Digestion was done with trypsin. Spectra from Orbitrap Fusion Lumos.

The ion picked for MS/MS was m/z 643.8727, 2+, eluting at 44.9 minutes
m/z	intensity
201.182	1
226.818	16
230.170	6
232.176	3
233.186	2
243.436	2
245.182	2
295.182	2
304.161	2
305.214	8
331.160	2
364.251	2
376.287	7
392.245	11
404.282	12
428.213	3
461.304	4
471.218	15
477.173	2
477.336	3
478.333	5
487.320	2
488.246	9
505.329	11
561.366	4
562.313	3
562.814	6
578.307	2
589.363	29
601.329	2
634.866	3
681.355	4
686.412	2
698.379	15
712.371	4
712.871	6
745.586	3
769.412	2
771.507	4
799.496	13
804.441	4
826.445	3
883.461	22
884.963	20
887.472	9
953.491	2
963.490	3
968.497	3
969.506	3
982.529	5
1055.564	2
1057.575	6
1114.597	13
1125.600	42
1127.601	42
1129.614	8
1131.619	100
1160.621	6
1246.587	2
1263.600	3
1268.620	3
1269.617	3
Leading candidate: (tmtpro)-VGQPLPSER
Confidence in the match: near certain, 99%
Molecular formula: C50[13C]7H96N14[15N]2O17
Calculated mass: 1285.7315 Da
Error: -0.5 ppm
Interpreted peaks: y2 = 304.161, tag ion = 305.214, a1 = 376.287, b1 = 404.282, b2 = 461.304, y4-NH3 = 471.218, y4 = 488.246, a3 = 561.366, b3 = 589.363, y5 = 601.329, prec-H2O(2+) = 634.866, y6-NH3 = 681.355, b4 = 686.412, y6 = 698.379, a5 = 771.507, b5 = 799.496, y7 = 826.445, y8 = 883.461